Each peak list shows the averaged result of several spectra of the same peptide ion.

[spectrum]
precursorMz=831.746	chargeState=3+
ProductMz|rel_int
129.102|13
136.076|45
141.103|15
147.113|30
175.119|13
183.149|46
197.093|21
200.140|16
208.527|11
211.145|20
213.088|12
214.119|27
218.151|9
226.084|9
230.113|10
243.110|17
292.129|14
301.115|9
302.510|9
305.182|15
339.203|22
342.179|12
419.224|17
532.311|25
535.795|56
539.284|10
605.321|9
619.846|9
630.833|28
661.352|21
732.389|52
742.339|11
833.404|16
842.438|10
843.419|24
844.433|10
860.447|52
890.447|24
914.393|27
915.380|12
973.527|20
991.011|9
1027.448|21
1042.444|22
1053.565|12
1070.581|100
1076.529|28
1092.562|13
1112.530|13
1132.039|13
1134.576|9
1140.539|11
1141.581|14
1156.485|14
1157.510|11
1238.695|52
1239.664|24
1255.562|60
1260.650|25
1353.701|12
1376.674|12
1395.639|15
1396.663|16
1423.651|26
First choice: VNQGDSLYQIDPAPLQAELNSAK and a sodium ion in place of a proton (+21.982 Da), position not fixed by the fragments (prob. 0.99)
Assigned peaks: y10 (1070.581), b11 (1255.562), y10^2 (535.795), y7 (732.389), y8 (860.447), internal-PL-CO (183.149), Y immonium (136.076), y1 (147.113), y20^2 (1076.529), b2 (214.119), b13 (1423.651), y5 (532.311), y8-NH3 (843.419), internal-PLQ (339.203), b9 (1027.448), y6 (661.352), b2-NH3 (197.093), y9 (973.527), internal-PL (211.145), internal-NQ (243.110), y4 (419.224), a13 iso1 (1396.663), y2-H2O (200.140), y3 (305.182), a13 (1395.639), internal-YQ (292.129), y1-H2O (129.102), a10 (1112.530), y21-NH3^2 (1132.039), b3 (342.179), y10-NH3 (1053.565), internal-DP (213.088), y13 (1353.701), b10 (1140.539), y8-NH3 iso1 (844.433), internal-PLQAE (539.284), y8-H2O (842.438), y2 (218.151), y12^2 (619.846)

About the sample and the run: The sample material stems from Escherichia coli. Fragmentation mode: HCD.